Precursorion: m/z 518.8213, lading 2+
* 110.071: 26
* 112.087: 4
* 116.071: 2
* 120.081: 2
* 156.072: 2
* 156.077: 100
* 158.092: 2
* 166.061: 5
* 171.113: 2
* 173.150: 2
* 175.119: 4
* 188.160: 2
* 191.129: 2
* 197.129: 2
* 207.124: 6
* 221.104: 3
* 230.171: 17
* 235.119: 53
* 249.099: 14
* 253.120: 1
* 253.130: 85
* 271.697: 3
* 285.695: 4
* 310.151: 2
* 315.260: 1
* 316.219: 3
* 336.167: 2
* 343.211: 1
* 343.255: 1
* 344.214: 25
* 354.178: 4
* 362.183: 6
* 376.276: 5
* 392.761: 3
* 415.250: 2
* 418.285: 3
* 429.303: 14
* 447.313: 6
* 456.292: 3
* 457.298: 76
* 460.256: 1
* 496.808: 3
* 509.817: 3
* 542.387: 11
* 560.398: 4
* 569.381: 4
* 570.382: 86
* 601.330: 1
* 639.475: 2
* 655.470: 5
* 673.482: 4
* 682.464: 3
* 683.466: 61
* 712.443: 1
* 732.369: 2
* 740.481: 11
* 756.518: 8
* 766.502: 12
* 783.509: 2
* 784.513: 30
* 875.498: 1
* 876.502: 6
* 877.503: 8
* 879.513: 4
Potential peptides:
1. (tmt)-NLILTPH, probability 0.50
2. (tmt)-NLLITPH, probability 0.50
These differ only by I and L, which have the same mass.
Identified fragments (first sequence):
  156.08 y1
  570.38 b3
  253.13 y2
  457.30 b2
  683.47 b4
  235.12 y2-H2O
  784.51 b5
  110.07 H immonium
  344.21 b1
  230.17 cleaved tag
  429.30 a2
  766.50 b5-H2O
  542.39 a3
  756.52 a5
  655.47 a4
  354.18 y3
  509.82 p-H2O²⁺
  316.22 a1
  336.17 y3-H2O

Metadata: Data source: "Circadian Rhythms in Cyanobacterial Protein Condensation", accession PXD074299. Sample origin: Synechococcus elongatus PCC 7942 = FACHB-805. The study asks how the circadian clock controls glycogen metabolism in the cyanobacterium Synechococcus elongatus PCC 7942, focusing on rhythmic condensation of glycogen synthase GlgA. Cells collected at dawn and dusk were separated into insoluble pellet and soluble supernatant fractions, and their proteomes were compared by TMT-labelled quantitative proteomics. Recorded for this sample: strain: PCC 7942; time: dusk; extract: soluble supernatant fraction. Proteins were proteolysed with trypsin. Instrument and fragmentation method: Orbitrap Fusion Lumos, HCD.